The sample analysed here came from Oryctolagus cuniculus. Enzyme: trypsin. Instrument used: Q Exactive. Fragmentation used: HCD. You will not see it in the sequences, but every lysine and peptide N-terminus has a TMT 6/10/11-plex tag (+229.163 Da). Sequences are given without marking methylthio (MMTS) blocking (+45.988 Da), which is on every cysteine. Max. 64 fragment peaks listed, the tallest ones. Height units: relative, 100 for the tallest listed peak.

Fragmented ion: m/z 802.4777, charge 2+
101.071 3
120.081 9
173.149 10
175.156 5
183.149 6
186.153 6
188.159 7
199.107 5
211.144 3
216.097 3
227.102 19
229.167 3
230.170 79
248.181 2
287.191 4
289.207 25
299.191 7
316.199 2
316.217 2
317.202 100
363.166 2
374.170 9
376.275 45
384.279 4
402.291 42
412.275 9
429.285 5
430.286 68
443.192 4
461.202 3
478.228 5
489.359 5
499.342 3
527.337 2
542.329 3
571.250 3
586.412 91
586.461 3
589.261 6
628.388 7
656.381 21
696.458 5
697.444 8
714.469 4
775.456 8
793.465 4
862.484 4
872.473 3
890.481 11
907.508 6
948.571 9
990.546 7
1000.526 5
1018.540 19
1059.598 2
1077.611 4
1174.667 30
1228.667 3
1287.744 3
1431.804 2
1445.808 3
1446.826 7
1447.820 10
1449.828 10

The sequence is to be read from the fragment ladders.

Precursor at m/z 802.4777 and 2+, hence neutral mass 1602.941 Da.

y series (read from the C-terminus; start 19.018, water plus a proton):
y1 376.275: +357.257 = K(+229.16)
y2 489.359: +113.084 = L/I
y3 586.412: +97.053 = P
y4 714.469: +128.057 = Q
y6 948.571: +234.102 = a gap consistent with A + Y, or F + S, or H + P
y7 1077.611: +129.040 = E
y8 1174.667: +97.056 = P
y9 1287.744: +113.077 = L/I
MH+ - last y ion: 316.20 = S with the terminal +229.16

b ions, from the N-terminus, starting at a proton (1.007):
b1 317.202: +316.195 = S with the terminal +229.16
b2 430.286: +113.084 = L/I
b3 527.337: +97.051 = P
b4 656.381: +129.044 = E
b6 890.481: +234.100 = a gap consistent with A + Y, or F + S, or H + P
b7 1018.540: +128.059 = Q
b9 1228.667: +210.127 = a gap consistent with L/I + P
Remaining mass between the last b ion and MH+ - H2O: 357.27 = K(+229.16)

These singly charged ions give only part of the sequence: SLPE(234.100 Da)QPLK. Any L could be I.

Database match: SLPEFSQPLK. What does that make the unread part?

Gap 234.100 -> FS (234.100)
Peptide mass: 1602.939 Da (calculated).

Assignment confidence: 99%
Peaks accounted for:
| m/z | ion |
|---|---|
| 317.202 | b1 |
| 586.412 | y3 |
| 230.170 | tag ion |
| 430.286 | b2 |
| 376.275 | y1 |
| 402.291 | a2 |
| 1174.667 | y8 |
| 289.207 | a1 |
| 656.381 | b4 |
| 227.102 | int PE |
| 1018.540 | b7 |
| 890.481 | b6 |
| 120.081 | Imm-F |
| 374.170 | int PEF |
| 948.571 | y6 |
| 412.275 | b2-H2O |
| 697.444 | y4-NH3 |
| 990.546 | a7 |
| 628.388 | a4 |
| 183.149 | int LP-CO |
| 589.261 | int PEFSQ |
| 199.107 | int PE-CO |
| 1000.526 | b7-H2O |
| 489.359 | y2 |
| 696.458 | y4-H2O |
| 714.469 | y4 |
| 1077.611 | y7 |
| 862.484 | a6 |
| 793.465 | p-H2O++ |
| 461.202 | int PEFS |
| 872.473 | b6-H2O |
| 101.071 | Imm-Q |
| 1228.667 | b9 |
| 216.097 | int SQ |
| 1287.744 | y9 |
| 211.144 | int LP |
| 499.342 | a3 |
| 363.166 | int FSQ |
| 1059.598 | y7-H2O |
| 527.337 | b3 |